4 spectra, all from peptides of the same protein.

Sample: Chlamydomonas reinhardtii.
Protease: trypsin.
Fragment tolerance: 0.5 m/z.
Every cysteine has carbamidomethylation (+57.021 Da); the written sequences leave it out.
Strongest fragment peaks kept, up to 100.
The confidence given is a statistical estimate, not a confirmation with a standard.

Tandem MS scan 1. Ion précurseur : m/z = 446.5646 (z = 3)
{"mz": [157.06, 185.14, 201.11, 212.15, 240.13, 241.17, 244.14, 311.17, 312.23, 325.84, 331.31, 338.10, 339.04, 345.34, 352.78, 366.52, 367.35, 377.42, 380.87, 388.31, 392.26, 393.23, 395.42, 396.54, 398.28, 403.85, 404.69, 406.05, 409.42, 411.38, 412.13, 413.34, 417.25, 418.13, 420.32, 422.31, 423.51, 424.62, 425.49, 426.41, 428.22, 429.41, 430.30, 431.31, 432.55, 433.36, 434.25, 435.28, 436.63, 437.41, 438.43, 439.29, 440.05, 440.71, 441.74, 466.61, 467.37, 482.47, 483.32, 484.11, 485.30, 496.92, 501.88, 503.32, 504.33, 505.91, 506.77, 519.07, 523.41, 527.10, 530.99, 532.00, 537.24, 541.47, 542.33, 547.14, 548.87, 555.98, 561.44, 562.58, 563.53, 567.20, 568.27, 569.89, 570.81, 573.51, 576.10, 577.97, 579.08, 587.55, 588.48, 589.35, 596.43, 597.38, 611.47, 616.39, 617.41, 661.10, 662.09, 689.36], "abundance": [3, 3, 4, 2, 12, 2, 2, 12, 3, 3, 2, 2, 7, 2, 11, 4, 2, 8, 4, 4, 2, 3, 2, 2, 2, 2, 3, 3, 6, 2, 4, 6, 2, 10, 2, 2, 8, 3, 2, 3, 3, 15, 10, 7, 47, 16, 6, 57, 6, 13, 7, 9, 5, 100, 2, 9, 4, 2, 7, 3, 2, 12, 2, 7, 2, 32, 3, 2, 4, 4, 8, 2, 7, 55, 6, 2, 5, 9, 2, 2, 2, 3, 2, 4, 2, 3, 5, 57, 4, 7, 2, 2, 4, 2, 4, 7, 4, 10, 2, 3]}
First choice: QQAEQHLDQLK
Match confidence: confident, 99%
Annotation:
mz,ion
388.31,y3
503.32,y4
616.39,y5
505.91,y8 2+
541.47,y9 2+
418.13,b7 2+
496.92,y8-H2O 2+
240.13,b2-NH3
311.17,b3-NH3
439.29,b4-H2O
352.78,b6-H2O 2+
440.71,p-H2O 3+
504.33,y4 iso1

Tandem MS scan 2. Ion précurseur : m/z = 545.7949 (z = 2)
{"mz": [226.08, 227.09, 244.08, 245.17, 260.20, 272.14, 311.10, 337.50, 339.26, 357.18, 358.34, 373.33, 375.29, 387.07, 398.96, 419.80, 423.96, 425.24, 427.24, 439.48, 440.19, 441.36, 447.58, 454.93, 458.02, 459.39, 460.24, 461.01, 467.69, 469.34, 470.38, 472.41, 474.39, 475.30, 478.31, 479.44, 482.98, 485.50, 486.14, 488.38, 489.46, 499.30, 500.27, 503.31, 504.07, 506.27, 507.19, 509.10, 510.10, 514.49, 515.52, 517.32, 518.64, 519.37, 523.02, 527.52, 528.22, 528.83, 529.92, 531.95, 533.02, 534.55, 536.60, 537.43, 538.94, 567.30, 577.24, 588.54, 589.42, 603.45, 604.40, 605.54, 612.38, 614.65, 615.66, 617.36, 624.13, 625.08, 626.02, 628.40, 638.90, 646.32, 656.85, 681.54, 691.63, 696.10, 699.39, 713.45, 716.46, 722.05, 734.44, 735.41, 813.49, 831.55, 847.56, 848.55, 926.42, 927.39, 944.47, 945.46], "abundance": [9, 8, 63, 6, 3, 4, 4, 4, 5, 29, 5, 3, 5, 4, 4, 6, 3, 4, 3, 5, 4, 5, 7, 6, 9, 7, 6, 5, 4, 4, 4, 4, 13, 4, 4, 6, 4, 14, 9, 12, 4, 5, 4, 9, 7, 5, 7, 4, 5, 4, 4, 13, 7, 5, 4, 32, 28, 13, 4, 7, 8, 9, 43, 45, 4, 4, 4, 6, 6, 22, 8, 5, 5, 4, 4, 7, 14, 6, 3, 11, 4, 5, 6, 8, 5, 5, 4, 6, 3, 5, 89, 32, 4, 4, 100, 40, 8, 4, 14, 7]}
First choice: DQIMETLLK
Match confidence: confident, 99%
Annotation:
mz,ion
260.20,y2
373.33,y3
474.39,y4
603.45,y5
734.44,y6
847.56,y7
244.08,b2
357.18,b3
617.36,b5
944.47,b8
716.46,y6-H2O
226.08,b2-H2O
339.26,b3-H2O
813.49,b7-H2O
488.38,y8 2+ or b4
536.60,p-H2O 2+
358.34,b3 iso1
475.30,y4 iso1
604.40,y5 iso1
735.41,y6 iso1
848.55,y7 iso1
945.46,b8 iso1

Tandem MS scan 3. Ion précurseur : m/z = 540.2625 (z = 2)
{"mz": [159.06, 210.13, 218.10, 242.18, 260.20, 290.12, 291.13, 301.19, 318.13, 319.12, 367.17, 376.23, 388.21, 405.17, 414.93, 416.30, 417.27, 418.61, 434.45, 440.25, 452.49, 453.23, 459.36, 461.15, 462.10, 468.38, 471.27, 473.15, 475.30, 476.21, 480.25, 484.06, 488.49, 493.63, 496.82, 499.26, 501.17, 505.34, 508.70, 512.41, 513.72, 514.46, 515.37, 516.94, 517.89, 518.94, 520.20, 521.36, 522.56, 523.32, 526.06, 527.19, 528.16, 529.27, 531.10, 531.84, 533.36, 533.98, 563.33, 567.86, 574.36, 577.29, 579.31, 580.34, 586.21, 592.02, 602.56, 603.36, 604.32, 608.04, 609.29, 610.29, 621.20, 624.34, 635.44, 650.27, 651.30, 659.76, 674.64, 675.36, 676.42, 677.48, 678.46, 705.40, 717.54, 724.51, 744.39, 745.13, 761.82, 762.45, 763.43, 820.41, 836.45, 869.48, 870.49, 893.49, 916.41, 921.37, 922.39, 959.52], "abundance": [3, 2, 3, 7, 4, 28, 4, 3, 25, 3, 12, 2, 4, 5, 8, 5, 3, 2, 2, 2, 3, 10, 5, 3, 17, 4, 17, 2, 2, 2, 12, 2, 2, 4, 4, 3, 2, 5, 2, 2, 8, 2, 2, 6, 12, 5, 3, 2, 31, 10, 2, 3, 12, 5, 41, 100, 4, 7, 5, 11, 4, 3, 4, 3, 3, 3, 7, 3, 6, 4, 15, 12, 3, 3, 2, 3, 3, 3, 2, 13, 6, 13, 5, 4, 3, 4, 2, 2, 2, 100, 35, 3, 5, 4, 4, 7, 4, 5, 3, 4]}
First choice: WMSTDAQLK
Match confidence: confident, 99%
Annotation:
mz,ion
260.20,y2
388.21,y3
459.36,y4
574.36,y5
675.36,y6
762.45,y7
893.49,y8
318.13,b2
405.17,b3
621.20,b5
820.41,b7
744.39,y7-H2O
916.41,b8-NH3
290.12,a2
531.10,p-H2O 2+
676.42,y6 iso1
763.43,y7 iso1

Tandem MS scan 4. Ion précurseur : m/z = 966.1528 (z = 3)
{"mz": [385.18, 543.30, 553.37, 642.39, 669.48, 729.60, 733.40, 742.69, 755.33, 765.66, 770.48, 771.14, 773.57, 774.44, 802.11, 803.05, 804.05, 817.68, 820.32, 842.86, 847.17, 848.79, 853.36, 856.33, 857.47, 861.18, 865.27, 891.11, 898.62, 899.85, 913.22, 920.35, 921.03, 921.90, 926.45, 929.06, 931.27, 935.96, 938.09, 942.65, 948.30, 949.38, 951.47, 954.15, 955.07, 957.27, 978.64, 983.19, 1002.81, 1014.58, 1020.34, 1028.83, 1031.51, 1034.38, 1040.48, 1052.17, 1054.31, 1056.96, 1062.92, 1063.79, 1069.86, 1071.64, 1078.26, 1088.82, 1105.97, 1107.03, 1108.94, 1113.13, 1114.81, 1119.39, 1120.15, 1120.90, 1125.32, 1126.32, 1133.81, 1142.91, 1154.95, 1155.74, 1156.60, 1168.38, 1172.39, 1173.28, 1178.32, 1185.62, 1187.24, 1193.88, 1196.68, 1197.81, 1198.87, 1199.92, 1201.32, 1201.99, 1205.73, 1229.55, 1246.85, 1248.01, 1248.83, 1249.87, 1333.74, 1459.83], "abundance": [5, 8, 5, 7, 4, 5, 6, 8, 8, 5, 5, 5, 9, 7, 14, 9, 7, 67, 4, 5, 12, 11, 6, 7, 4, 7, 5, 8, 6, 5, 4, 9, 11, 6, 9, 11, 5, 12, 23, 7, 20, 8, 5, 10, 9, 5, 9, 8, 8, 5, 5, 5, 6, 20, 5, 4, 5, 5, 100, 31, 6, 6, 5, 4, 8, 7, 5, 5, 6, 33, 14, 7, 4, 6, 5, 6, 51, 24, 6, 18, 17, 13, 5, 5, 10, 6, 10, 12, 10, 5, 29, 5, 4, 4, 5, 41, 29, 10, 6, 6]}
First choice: ETTAWALGQVFEQVHGAEAEGAAPIVSK
Match confidence: confident, 99%
Annotation:
mz,ion
543.30,y5
942.65,y10
1071.64,y11
847.17,y17 2+
920.35,y18 2+
1034.38,y20 2+
1062.92,y21 2+
1119.39,y22 2+
1154.95,y23 2+
1248.01,y24 2+
385.18,b4-H2O
642.39,b6-H2O
755.33,b7-H2O
1040.48,b10-NH3
773.57,b7 or y16-H2O 2+

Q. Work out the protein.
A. Importin N-terminal domain-containing protein (CHLRE_01g034000v5, A0A2K3E702).

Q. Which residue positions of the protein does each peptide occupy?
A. QQAEQHLDQLK (23-33), WMSTDAQLK (84-92), ETTAWALGQVFEQVHGAEAEGAAPIVSK (424-451), DQIMETLLK (610-618).

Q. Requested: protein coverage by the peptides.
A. They cover 57 of 896 residues (6%).